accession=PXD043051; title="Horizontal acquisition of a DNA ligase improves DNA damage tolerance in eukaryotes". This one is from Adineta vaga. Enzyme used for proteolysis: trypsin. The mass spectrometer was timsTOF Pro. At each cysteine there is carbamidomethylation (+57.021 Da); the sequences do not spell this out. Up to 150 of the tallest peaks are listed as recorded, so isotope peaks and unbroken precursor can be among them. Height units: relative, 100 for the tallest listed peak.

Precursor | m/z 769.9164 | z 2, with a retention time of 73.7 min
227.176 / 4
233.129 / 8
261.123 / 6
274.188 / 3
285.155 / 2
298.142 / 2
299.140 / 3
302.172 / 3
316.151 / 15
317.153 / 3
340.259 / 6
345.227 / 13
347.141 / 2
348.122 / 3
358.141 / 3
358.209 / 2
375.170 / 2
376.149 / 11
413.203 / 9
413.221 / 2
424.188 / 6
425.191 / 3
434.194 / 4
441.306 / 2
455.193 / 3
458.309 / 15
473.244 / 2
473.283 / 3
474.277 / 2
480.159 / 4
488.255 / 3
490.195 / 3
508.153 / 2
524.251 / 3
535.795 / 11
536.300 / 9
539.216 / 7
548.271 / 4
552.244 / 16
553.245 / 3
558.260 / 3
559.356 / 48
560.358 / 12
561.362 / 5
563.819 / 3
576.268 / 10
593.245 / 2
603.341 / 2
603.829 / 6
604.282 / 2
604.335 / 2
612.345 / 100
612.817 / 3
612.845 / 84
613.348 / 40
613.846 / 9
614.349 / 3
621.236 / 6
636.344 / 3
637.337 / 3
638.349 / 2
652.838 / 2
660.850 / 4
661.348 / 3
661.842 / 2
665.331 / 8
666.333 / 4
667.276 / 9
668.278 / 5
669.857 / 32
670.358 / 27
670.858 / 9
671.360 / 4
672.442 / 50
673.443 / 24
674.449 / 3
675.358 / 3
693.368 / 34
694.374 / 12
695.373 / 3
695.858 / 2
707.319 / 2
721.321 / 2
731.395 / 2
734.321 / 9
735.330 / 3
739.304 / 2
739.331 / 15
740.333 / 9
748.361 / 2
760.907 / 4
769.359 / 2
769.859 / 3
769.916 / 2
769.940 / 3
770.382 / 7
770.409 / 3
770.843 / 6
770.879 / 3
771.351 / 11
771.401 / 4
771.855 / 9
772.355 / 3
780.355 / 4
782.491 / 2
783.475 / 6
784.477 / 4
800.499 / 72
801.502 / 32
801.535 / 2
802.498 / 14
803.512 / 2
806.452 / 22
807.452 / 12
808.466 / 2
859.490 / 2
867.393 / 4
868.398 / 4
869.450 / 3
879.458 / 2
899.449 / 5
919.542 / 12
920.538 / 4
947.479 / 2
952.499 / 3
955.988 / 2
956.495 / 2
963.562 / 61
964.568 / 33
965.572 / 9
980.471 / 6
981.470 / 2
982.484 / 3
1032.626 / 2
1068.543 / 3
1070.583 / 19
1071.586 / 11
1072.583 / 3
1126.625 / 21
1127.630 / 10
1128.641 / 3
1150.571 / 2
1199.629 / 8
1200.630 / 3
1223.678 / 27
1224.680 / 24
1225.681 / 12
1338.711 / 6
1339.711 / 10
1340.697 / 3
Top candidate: SLDPYYQLTLAVR (prob. 0.99)
Mods: none | Molecular formula: C71H111N17O21 | Calculated monoisotopic mass: 1537.8140 Da | Precursor neutral mass: 1537.818 Da | Stretches of unproven order: S1-L2, V12-R13
Annotation:
ion	m/z
int PY-CO	233.129
int PY	261.123
y2	274.188
b3-H2O	298.142
b3	316.151
b3 iso1	317.153
y3	345.227
int DPY	376.149
b4	413.203
int PYY	424.188
int PYY iso1	425.191
int YYQ	455.193
y4	458.309
y8-H2O(2+)	473.283
int DPYY	539.216
a5	548.271
int PYYQ	552.244
int PYYQ iso1	553.245
b5-H2O	558.260
y5	559.356
y5 iso1	560.358
y5 iso2	561.362
y9(2+)	563.819
b5	576.268
y10-H2O(2+)	603.341
y10-NH3(2+)	603.829
y10-NH3(2+) iso1	604.335
y10(2+)	612.345
y10(2+) iso1	612.845
y10(2+) iso2	613.348
y10(2+) iso3	613.846
y11-H2O(2+)	660.850
y11-H2O(2+) iso1	661.348
int PYYQL	665.331
int PYYQL iso1	666.333
y11(2+)	669.857
y11(2+) iso1	670.358
y11(2+) iso2	670.858
y11(2+) iso3	671.360
y6	672.442
y6 iso1	673.443
y6 iso2	674.449
b6-H2O	721.321
b6	739.331
b6 iso1	740.333
precursor-H2O(2+)	760.907
precursor(2+)	769.916
y7-H2O	782.491
y7-NH3	783.475
y7-NH3 iso1	784.477
y7	800.499
y7 iso1	801.502
y7 iso2	802.498
b7	867.393
b7 iso1	868.398
y8	963.562
y8 iso1	964.568
y8 iso2	965.572
b8	980.471
b8 iso1	981.470
y9	1126.625
y9 iso1	1127.630
y9 iso2	1128.641
y10	1223.678
y10 iso1	1224.680
y10 iso2	1225.681
y11	1338.711
y11 iso1	1339.711